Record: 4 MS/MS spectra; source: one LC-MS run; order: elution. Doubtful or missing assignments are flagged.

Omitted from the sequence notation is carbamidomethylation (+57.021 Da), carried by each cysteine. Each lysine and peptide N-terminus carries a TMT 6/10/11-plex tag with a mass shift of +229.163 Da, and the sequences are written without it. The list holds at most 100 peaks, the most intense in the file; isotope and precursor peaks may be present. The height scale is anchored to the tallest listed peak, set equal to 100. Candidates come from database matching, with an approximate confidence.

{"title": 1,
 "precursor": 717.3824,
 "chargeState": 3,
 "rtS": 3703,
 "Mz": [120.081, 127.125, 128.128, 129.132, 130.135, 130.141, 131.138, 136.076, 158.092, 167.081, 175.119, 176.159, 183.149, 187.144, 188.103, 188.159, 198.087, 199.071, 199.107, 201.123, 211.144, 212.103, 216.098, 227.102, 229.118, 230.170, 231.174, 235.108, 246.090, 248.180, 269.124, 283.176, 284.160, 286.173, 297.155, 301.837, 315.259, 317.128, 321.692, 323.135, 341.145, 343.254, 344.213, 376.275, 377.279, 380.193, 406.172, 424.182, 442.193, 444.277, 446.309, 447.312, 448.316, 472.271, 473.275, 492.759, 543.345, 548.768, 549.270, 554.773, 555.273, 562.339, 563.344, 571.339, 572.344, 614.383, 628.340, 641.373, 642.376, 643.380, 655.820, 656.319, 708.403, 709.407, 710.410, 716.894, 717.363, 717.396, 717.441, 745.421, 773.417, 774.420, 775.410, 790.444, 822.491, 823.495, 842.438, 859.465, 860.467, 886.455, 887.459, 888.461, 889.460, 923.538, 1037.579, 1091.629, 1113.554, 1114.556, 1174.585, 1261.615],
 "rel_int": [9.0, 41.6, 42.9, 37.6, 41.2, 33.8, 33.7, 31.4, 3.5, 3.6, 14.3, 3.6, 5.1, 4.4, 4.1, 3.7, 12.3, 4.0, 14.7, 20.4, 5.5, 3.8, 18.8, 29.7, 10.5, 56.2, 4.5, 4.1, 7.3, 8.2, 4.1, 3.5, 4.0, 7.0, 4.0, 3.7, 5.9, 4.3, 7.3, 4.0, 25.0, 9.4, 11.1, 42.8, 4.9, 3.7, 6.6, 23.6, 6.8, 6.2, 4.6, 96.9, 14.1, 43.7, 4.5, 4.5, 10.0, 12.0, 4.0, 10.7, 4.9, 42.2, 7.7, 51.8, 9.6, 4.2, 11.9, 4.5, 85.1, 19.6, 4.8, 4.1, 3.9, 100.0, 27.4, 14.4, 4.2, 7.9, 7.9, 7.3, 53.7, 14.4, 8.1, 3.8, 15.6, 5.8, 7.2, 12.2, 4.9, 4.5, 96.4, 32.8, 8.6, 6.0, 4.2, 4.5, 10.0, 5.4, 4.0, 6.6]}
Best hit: NQVAMNPENTIFDAK
Chance of being right: 0.99
Could also be: n/a
Measured neutral mass: 2149.125 Da
Fragment ions: 120.081 = imm. F, 127.125 = tag reporter, 128.128 = tag reporter, 129.132 = tag reporter, 130.135 = tag reporter, 130.141 = tag reporter, 131.138 = tag reporter, 188.103 = int. NT-CO, 198.087 = int. NT-H2O, 199.107 = int. PE-CO, 212.103 = int. NP, 216.098 = int. NT, 227.102 = int. PE, 230.170 = whole tag, 231.174 = whole tag 13C, 246.090 = int. MN, 317.128 = int. AMN, 323.135 = int. NPE-H2O, 341.145 = int. NPE, 344.213 = b1, 376.275 = y1, 377.279 = y1 13C, 442.193 = int. PENT, 444.277 = a2, 447.312 = y2, 448.316 = y2 13C, 472.271 = b2, 473.275 = b2 13C, 543.345 = a3, 555.273 = int. PENTI, 562.339 = y3, 563.344 = y3 13C, 571.339 = b3, 572.344 = b3 13C, 614.383 = a4, 642.376 = b4, 643.380 = b4 13C, 709.407 = y4, 710.410 = y4 13C, 745.421 = a5, 773.417 = b5, 774.420 = b5 13C, 822.491 = y5, 823.495 = y5 13C, 859.465 = a6, 860.467 = a6 13C, 887.459 = b6, 888.461 = b6 13C, 889.460 = b6 13C2, 923.538 = y6, 1037.579 = y7, 1113.554 = b8, 1114.556 = b8 13C

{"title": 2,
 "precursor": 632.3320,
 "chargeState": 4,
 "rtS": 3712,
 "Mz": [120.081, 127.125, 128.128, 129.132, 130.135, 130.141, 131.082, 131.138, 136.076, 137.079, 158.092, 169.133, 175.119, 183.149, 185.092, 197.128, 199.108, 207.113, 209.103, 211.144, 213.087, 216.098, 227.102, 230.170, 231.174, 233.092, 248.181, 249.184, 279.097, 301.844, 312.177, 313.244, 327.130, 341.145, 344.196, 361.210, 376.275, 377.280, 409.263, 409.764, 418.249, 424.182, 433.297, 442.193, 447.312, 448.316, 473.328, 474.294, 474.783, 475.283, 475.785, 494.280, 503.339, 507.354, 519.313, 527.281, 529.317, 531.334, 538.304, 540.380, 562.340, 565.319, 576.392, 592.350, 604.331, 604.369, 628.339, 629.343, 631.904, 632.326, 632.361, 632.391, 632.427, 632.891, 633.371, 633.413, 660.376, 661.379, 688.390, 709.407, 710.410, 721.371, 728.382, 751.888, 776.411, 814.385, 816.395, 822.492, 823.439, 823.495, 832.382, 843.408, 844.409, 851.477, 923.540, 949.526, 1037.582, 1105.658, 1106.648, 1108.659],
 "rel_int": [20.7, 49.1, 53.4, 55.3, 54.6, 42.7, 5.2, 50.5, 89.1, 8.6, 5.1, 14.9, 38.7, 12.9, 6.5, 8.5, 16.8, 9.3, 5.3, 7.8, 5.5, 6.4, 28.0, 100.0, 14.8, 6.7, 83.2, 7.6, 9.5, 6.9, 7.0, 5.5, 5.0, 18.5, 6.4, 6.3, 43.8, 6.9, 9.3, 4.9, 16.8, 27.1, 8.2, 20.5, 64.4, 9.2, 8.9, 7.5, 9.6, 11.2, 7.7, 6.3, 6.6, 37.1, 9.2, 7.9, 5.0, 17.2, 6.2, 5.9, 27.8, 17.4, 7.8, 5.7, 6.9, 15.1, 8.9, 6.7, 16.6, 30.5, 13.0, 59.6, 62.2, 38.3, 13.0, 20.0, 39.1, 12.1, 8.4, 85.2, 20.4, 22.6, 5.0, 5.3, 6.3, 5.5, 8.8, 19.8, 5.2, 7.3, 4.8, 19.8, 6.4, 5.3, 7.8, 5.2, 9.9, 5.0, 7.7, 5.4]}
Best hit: not identified
Measured neutral mass: 2525.299 Da

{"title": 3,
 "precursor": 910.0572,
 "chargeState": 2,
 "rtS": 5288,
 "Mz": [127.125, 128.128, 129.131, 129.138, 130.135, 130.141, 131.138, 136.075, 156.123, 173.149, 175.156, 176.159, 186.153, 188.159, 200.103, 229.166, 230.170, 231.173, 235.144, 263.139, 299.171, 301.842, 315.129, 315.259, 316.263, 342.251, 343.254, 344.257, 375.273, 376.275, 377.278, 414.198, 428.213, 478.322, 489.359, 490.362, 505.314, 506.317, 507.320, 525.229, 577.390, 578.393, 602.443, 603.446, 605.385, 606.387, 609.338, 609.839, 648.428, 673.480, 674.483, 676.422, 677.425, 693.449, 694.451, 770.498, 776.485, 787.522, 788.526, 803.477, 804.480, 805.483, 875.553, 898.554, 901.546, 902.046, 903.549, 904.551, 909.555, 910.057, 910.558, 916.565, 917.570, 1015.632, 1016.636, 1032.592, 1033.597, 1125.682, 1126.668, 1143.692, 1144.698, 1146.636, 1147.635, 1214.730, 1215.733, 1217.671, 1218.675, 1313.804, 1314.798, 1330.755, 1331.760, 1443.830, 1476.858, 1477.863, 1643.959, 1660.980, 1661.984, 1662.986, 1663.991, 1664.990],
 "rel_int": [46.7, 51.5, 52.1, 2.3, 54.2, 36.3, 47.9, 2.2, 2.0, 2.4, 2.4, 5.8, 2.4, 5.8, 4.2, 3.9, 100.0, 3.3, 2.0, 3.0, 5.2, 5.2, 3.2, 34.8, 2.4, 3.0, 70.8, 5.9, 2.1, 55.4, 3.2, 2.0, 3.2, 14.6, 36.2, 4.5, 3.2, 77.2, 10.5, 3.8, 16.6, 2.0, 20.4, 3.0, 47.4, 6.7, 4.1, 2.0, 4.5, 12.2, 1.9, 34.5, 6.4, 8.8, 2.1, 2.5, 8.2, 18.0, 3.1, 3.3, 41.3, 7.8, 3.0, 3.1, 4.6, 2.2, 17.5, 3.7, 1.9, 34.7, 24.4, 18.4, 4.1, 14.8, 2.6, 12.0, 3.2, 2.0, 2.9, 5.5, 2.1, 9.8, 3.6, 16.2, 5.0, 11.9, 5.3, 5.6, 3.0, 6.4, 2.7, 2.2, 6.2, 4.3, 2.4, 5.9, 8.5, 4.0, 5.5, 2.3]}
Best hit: LYVAQVENALLK
Chance of being right: 0.99
Could also be: n/a
Measured neutral mass: 1818.100 Da
Fragment ions: 127.125 = tag reporter, 128.128 = tag reporter, 129.131 = tag reporter, 129.138 = tag reporter, 130.135 = tag reporter, 130.141 = tag reporter, 131.138 = tag reporter, 136.075 = imm. Y, 200.103 = int. AQ, 230.170 = whole tag, 231.173 = whole tag 13C, 235.144 = int. YV-CO, 263.139 = int. YV, 299.171 = int. VAQ, 315.129 = int. ENA, 315.259 = a1, 316.263 = a1 13C, 343.254 = b1, 344.257 = b1 13C, 376.275 = y1, 377.278 = y1 13C, 414.198 = int. VENA, 428.213 = int. AQVE, 478.322 = a2, 489.359 = y2, 490.362 = y2 13C, 506.317 = b2, 507.320 = b2 13C, 577.390 = a3, 578.393 = a3 13C, 602.443 = y3, 603.446 = y3 13C, 605.385 = b3, 606.387 = b3 13C, 648.428 = a4, 673.480 = y4, 674.483 = y4 13C, 676.422 = b4, 677.425 = b4 13C, 770.498 = y5-NH3, 776.485 = a5, 787.522 = y5, 788.526 = y5 13C, 804.480 = b5, 805.483 = b5 13C, 875.553 = a6, 898.554 = y6-H2O, 901.546 = precursor-NH3 2+, 902.046 = precursor-NH3 2+ 13C, 903.549 = b6, 904.551 = b6 13C, 910.057 = precursor 2+, 910.558 = precursor 2+ 13C, 916.565 = y6, 917.570 = y6 13C, 1015.632 = y7, 1016.636 = y7 13C, 1032.592 = b7, 1033.597 = b7 13C, 1125.682 = y8-H2O, 1126.668 = y8-NH3, 1143.692 = y8, 1144.698 = y8 13C, 1146.636 = b8, 1147.635 = b8 13C, 1214.730 = y9, 1215.733 = y9 13C, 1217.671 = b9, 1218.675 = b9 13C, 1313.804 = y10, 1314.798 = y10 13C, 1330.755 = b10, 1331.760 = b10 13C, 1443.830 = b11, 1476.858 = y11, 1477.863 = y11 13C

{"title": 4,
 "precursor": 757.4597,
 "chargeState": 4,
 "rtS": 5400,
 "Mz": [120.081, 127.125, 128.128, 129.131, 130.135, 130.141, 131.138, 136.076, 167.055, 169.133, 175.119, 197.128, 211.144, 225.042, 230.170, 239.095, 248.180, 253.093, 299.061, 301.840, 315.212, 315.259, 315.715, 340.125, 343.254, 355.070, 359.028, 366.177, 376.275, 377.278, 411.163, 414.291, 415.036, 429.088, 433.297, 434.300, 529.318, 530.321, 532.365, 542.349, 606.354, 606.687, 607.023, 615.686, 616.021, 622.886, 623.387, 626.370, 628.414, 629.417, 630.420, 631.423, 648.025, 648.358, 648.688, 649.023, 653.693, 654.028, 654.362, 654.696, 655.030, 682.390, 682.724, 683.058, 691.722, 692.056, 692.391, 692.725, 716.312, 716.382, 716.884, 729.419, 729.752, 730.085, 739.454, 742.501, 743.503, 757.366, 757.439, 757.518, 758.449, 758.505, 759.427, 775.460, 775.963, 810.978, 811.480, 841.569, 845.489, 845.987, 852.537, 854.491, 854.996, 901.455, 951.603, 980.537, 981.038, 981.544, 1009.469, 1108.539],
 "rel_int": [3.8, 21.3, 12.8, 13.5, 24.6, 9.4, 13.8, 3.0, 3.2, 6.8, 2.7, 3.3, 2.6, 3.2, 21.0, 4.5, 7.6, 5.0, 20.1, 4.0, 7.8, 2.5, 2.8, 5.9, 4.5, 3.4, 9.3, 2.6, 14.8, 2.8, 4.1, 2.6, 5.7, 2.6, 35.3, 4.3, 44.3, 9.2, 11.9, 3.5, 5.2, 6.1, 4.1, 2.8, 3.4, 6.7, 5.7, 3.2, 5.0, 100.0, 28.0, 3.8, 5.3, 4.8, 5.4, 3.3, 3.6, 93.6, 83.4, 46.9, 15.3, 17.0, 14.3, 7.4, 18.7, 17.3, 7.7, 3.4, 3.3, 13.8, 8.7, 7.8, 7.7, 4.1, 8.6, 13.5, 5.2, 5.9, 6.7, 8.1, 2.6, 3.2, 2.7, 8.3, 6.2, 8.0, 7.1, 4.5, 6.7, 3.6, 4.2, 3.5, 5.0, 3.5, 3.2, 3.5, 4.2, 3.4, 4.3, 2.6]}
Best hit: LADPLIVHRPAHASHDILVIPVGK
Chance of being right: 0.99
Could also be: n/a
Measured neutral mass: 3025.810 Da
Fragment ions: 127.125 = tag reporter, 128.128 = tag reporter, 129.131 = tag reporter, 130.135 = tag reporter, 130.141 = tag reporter, 131.138 = tag reporter, 169.133 = int. PV-CO, 197.128 = int. PV, 211.144 = int. PL, 230.170 = whole tag, 253.093 = int. HD, 315.212 = y4 2+, 315.259 = a1, 315.715 = y4 2+ 13C, 340.125 = int. SHD, 343.254 = b1, 366.177 = int. HDI, 376.275 = y1, 377.278 = y1 13C, 411.163 = int. ASHD, 414.291 = b2, 433.297 = y2, 434.300 = y2 13C, 529.318 = b3, 530.321 = b3 13C, 532.365 = y3, 615.686 = b15 3+, 616.021 = b15 3+ 13C, 622.886 = b9 2+, 623.387 = b9 2+ 13C, 626.370 = b4, 629.417 = y4, 630.420 = y4 13C, 631.423 = y4 13C2, 654.028 = b16 3+, 654.362 = b16 3+ 13C, 654.696 = b16 3+ 13C2, 655.030 = b16 3+ 13C3, 691.722 = b17 3+, 692.056 = b17 3+ 13C, 692.391 = b17 3+ 13C2, 692.725 = b17 3+ 13C3, 729.419 = b18 3+, 729.752 = b18 3+ 13C, 730.085 = b18 3+ 13C2, 739.454 = b5, 742.501 = y5, 743.503 = y5 13C, 775.460 = b12 2+, 775.963 = b12 2+ 13C, 810.978 = b13 2+, 811.480 = b13 2+ 13C, 841.569 = y6, 845.489 = b14-H2O 2+, 845.987 = b14-H2O 2+ 13C, 852.537 = b6, 854.491 = b14 2+, 854.996 = b14 2+ 13C, 951.603 = b7, 980.537 = b16 2+, 981.038 = b16 2+ 13C, 981.544 = b16 2+ 13C2

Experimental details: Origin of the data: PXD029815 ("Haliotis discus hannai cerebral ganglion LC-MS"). Source species: Haliotis discus hannai. The study asks why abalone movement behaviour differs between day and night. Cerebral ganglia of Haliotis discus hannai were collected at midnight (group D) and noon (group L) and compared by TMT quantitative proteomics; the labelled peptide mix was fractionated into 10 fractions, each run once. Experimental condition: run type: fraction series; material: cerebral ganglion; time of day: 00:00 (group D) and 12:00 (group L) mixed in TMT set. Digestion: trypsin. Precursors were fragmented using HCD; instrument: LTQ FT.